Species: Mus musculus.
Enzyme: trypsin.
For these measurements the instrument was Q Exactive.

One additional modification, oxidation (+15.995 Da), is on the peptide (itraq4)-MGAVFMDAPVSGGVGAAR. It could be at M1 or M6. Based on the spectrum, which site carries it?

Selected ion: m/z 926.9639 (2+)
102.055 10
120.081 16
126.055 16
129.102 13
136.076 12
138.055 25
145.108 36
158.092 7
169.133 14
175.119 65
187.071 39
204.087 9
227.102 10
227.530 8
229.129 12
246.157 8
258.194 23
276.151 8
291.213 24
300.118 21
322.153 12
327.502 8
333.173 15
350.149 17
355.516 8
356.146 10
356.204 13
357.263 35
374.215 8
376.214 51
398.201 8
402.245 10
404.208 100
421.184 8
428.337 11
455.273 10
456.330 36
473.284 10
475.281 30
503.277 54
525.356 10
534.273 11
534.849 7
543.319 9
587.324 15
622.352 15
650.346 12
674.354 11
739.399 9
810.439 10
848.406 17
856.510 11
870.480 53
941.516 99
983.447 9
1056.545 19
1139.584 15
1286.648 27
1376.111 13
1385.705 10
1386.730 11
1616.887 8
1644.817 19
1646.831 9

Evidence: b(2) at 333.173, b(3) at 404.208 and b(4) at 503.277. Fits M6. Does not fit M1. M6 bears the modification, and the peptide is (itraq4)-MGAVFM(ox)DAPVSGGVGAAR.

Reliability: 99%
Marked peaks: 120.08: Imm-F, 145.11: whole tag, 158.09: y(1)-NH3, 175.12: y(1), 187.07: internal DA, 229.13: y(2)-NH3, 246.16: y(2), 276.15: b(1), 333.17: b(2), 356.20: y(4)-H2O, 374.22: y(4), 376.21: a(3), 398.20: internal PVSGG, 404.21: b(3), 473.28: y(5), 475.28: a(4), 503.28: b(4), 587.32: y(7), 622.35: a(5), 650.35: b(5), 674.35: y(8), 848.41: b(7)-CH4SO, 870.48: y(10), 941.52: y(11), 983.45: b(8), 1056.55: y(12), 1139.58: y(13)-CH4SO, 1286.65: y(14)-CH4SO